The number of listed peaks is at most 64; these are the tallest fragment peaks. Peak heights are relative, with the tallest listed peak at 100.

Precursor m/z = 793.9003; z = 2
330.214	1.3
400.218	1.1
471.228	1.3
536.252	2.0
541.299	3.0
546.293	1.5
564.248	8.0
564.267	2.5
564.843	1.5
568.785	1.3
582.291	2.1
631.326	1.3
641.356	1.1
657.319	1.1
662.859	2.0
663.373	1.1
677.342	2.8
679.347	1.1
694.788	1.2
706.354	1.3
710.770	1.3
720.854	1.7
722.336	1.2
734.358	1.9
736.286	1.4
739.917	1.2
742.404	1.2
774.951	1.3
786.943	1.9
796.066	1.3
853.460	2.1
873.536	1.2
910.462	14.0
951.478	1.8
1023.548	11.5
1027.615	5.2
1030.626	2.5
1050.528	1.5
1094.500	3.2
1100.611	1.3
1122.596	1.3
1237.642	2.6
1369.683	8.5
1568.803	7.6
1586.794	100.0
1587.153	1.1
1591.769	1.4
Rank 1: FAMDVIGGK[hydroxyisobutyryl]YNSAK
Confidence: 80%
Other contenders: FAMDVIGGKYNSAK[hydroxyisobutyryl] (5%)
The site of the modification is ambiguous.
Source protein: Tyrosine-protein phosphatase non-receptor type 23 (Ptpn23, Q6PB44); Protein's organism: Mus musculus; Precursor neutral mass: 1585.786 Da
Peak annotations, taking the likeliest candidate: y5 582.291 | y8 910.462 | y9 1023.548 | y10 1122.596 | y11 1237.642 | b5 564.248 | b6 677.342 | b7 734.358 | b13^2+ 720.854 | y5-H2O 564.267 | a5 536.252 | p 1586.794

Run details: Sample organism: Mus musculus. Conditions of this sample: material: kidney. The peptides come from proteins digested with trypsin. Source instrument: timsTOF Pro. Fragment m/z values are singly charged equivalents where a charge could be assigned, and as recorded otherwise.